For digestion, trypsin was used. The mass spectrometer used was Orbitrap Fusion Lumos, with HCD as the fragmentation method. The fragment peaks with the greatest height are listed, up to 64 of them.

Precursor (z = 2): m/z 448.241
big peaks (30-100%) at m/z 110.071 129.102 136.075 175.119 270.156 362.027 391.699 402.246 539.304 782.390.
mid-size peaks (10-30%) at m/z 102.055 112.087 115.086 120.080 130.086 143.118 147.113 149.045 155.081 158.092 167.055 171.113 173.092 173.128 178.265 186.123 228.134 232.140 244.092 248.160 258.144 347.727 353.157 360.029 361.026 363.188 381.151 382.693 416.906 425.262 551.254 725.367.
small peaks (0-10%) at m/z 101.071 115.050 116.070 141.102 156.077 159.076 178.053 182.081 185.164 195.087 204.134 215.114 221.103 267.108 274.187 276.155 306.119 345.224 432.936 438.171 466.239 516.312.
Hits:
  IGGEHGIGR | 0.99
PTMs: none
Chemical formula: C37H62N14O12
Calculated monoisotopic mass: 894.4672 Da
Backbone bonds with an ion: 8 of 8
Order not shown by the fragments: none
Peak assignments:
175.119: y1 +R
232.140: y2 +G
345.224: y3 +I
402.246: y4 +G
539.304: y5 +H
270.156: y5++
725.367: y7 +GE
363.188: y7++
782.390: y8 +G
391.699: y8++
171.113: b2 +IG
228.134: b3 +G
551.254: b6 +EHG
158.092: y1-NH3
215.114: y2-NH3
382.693: y8-H2O++
143.118: a2
115.050: int. GG
195.087: int. HG
244.092: int. GGE
267.108: int. EH
381.151: int. GGEH
102.055: imm. E
110.071: imm. H
112.087: imm. R-NH3